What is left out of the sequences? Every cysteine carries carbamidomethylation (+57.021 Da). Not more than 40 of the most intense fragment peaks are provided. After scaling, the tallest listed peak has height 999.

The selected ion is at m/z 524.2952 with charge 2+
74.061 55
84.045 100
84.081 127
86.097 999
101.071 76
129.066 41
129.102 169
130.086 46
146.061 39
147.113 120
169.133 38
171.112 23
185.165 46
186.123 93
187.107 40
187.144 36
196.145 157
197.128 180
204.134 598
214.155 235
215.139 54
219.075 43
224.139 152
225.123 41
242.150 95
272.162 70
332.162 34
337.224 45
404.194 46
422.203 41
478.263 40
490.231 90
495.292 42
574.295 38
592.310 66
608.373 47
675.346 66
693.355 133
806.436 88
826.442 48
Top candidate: QLITGLW[Dioxidation]GK, probable, 90%
PTMs: dioxidation on W7 | Molecular formula: C48H78N12O14 | Calculated monoisotopic mass: 1046.5760 Da | Error: -0.2 ppm | Share of listed intensity explained: 90% | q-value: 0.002 | Neutral mass: 1046.576 Da
Fragment ions:
74.061 immonium T
84.045 immonium Q-NH3
84.081 immonium K-NH3
86.097 immonium L/I
101.071 a1
129.102 y1-H2O
130.086 y1-NH3
147.113 y1
171.112 internal-GL
186.123 y2-H2O
187.107 y2-NH3
187.144 internal-IT-CO
197.128 internal-IT-H2O
204.134 y2
214.155 a2
215.139 internal-IT
224.139 b2-H2O
225.123 b2-NH3
242.150 b2
272.162 internal-ITG
332.162 internal-LW[Dioxidation]
337.224 b3-H2O
404.194 y3-H2O
422.203 y3
490.231 internal-TGLW[Dioxidation]
495.292 b5-H2O
592.310 y5
608.373 b6-H2O
675.346 y6-H2O
693.355 y6
806.436 y7
826.442 b7-H2O

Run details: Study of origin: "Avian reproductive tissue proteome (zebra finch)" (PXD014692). Material from Taeniopygia guttata was analysed. Gonads dounced in RIPA buffer, 150 µg protein run on NuPAGE gel, 4 molecular-weight fractions per sample, in-gel trypsin digestion, StageTip desalting; EASY-nLC 1200 C18 215-min gradient, Q Exactive HF Top20 DDA, MaxQuant LFQ. The sample: run type: fraction series; extract: RIPA buffer protein extract, SDS-PAGE in-gel tryptic digest. The sample was digested using trypsin. Fragmentation type: HCD.